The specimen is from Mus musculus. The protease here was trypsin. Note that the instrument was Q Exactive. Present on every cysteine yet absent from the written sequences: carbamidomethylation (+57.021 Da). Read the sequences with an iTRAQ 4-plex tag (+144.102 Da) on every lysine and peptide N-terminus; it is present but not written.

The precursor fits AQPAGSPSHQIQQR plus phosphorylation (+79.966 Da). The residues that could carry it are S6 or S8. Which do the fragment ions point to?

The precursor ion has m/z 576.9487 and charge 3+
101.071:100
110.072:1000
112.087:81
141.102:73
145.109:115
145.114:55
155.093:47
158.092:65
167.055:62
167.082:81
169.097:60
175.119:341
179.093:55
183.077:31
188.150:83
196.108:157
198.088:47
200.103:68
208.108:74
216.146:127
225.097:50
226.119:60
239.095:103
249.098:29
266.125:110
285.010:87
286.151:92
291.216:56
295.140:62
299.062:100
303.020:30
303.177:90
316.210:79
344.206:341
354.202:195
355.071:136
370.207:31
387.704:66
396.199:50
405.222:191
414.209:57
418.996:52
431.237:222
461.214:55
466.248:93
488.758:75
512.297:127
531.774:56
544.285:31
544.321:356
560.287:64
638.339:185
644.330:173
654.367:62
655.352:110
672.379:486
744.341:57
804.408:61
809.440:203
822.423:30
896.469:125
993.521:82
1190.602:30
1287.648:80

The site that agrees with y7 at 896.469 and y8 at 993.521 is S6 and not S8. The modification is assigned to S6: AQPAGS(+79.97)PSHQIQQR.

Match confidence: high
Labelled peaks: 175.119 y1, 303.177 y2, 431.237 y3, 544.321 y4, 672.379 y5, 809.440 y6, 405.222 y6(2+), 896.469 y7, 993.521 y8, 216.146 b1, 344.206 b2, 512.297 b4, 158.092 y1-17, 286.151 y2-17, 414.209 y3-17, 655.352 y5-17, 531.774 y9-98(2+), 560.287 y10-98(2+), 1190.602 y11-98, 1287.648 y12-98, 644.330 y12-98(2+), 638.339 b6-98, 822.423 b8-98, 188.150 a1, 316.210 a2, 544.285 prec-98(3+), 141.102 internal PA-28, 169.097 internal PA, 225.097 internal SH, 226.119 internal QP, 266.125 internal HQ, 370.207 internal QIQ, 101.071 immonium Q, 110.072 immonium H, 112.087 immonium R-17, 145.109 whole tag